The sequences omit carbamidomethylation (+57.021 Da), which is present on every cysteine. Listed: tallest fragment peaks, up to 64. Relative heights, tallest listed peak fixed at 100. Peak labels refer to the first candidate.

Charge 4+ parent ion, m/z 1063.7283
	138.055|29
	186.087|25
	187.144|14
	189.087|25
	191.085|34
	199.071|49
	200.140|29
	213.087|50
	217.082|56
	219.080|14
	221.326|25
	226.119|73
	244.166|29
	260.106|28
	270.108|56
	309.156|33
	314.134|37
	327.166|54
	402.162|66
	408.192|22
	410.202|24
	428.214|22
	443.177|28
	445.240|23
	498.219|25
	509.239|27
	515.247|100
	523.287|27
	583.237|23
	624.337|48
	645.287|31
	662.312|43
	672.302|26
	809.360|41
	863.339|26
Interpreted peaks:
408.192	y4
509.239	y5
672.302	y6
809.360	y7
217.082	b2
402.162	b4
515.247	b5
662.312	b6
445.240	y5-CH4SO
199.071	b2-H2O
270.108	b3-H2O
498.219	b5-NH3
645.287	b6-NH3
189.087	a2
186.087	internal-AN
191.085	internal-SM-CO
213.087	internal-PD
219.080	internal-SM
226.119	internal-PQ
260.106	internal-MQ
309.156	internal-PQT-H2O
314.134	internal-PDT
327.166	internal-PQT
428.214	internal-PQTT
443.177	internal-PDTE
Possible identities: {"DTANLFPQTTLTLSMQPDTEGTFDVECLTTDHYTGGM(+15.99)K": 0.60}

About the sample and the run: The sample material stems from Equus caballus. The study profiles the equine synovial fluid proteome to find protein markers that separate septic from non-septic joint disease, and osteoarthritis from osteochondrosis. Synovial fluid from clinically diagnosed horses and from healthy abattoir joints was compared by label-free quantitative proteomics. The runs here cover the healthy, osteoarthritis and osteochondrosis groups. Conditions of this sample: material: synovial fluid; health: osteochondrosis; extract: ProteoMiner low-abundance protein enrichment, on-bead tryptic digest. Proteolysis was carried out with trypsin. Note that the instrument was Q Exactive.